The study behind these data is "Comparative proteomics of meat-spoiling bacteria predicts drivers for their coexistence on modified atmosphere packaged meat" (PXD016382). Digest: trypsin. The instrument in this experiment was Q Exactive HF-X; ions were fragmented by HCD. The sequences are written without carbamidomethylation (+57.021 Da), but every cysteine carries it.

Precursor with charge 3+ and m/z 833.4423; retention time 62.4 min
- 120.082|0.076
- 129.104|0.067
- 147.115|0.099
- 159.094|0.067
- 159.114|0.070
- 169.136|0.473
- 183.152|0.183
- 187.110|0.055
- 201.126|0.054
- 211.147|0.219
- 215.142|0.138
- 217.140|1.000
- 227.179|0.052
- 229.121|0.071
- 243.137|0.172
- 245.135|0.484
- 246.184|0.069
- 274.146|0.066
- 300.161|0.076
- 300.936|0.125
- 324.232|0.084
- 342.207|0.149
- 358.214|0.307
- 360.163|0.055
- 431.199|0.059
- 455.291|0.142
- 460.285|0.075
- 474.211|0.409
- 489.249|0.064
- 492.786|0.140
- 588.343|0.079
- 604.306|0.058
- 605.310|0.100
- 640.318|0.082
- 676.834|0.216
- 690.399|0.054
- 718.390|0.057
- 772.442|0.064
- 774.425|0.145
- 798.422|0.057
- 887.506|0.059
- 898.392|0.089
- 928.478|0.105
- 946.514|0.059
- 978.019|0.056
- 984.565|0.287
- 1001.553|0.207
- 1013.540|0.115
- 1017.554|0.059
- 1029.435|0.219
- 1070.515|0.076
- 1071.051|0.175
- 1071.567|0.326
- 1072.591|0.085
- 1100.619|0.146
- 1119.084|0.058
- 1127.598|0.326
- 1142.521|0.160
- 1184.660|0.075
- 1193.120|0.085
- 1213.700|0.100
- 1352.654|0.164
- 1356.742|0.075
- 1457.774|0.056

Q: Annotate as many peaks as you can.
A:
y1 +K 147.12
y2 +V 246.18
y4 +DV 460.29
y5 +Q 588.34
y6 +W 774.43
y7 +L 887.51
y8 +P 984.57
y8++ 492.79
y10 +IS 1184.66
y12 +GD 1356.74
y13 +T 1457.77
y16++ +FNH 928.48
y17++ +V 978.02
y18++ +A 1013.54
y19++ +D 1071.05
y20++ +L 1127.60
y21++ +M 1193.12
b2 +IM 245.14
b3 +L 358.21
y1-H2O 129.10
y20-NH3++ 1119.08
a2 217.14
internal-PL-CO 183.15
internal-IS 201.13
internal-PL 211.15
internal-LD 229.12
internal-LDA 300.16
internal-MLD 360.16
internal-MLDA 431.20
internal-PLWQD 640.32
imm F 120.08
imm W 159.09

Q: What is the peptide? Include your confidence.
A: IMLDAVFNHTGDISPLWQDVVK
Match confidence: 99%